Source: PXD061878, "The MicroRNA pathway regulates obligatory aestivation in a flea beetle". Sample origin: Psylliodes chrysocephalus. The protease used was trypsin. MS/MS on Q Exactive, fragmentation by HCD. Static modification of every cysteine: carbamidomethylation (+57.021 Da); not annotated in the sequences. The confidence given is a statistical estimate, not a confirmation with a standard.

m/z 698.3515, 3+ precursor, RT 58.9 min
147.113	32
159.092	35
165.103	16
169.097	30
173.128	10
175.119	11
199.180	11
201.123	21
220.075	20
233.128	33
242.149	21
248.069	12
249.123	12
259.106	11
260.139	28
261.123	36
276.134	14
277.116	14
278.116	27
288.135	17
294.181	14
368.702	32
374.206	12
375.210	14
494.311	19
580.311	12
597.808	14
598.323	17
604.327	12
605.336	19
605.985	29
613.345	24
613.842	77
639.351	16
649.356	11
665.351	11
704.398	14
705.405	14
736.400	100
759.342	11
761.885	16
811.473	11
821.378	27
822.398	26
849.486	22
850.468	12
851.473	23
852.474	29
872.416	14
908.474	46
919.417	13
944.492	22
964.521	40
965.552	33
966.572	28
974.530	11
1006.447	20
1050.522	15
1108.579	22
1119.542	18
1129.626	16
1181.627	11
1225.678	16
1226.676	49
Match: LQENLMANNTDLPSYLTR
Chance of being right: 90%
Modifications: none
Chemical formula: C89H145N25O31S
Monoisotopic mass: 2092.0259 Da
Precursor mass error: +3.2 ppm
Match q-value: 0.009
Protein: V-type proton ATPase subunit C (PSYICH_LOCUS14409, A0A9P0D8M1)
Organism: Psylliodes chrysocephalus
Matched peaks: 736.400 [y6]; 964.521 [y8]; 368.702 [y6++]; 849.486 [y7]; 242.149 [b2]; 598.323 [b5]; 639.351 [y5]; 580.311 [b5-H2O]; 175.119 [y1]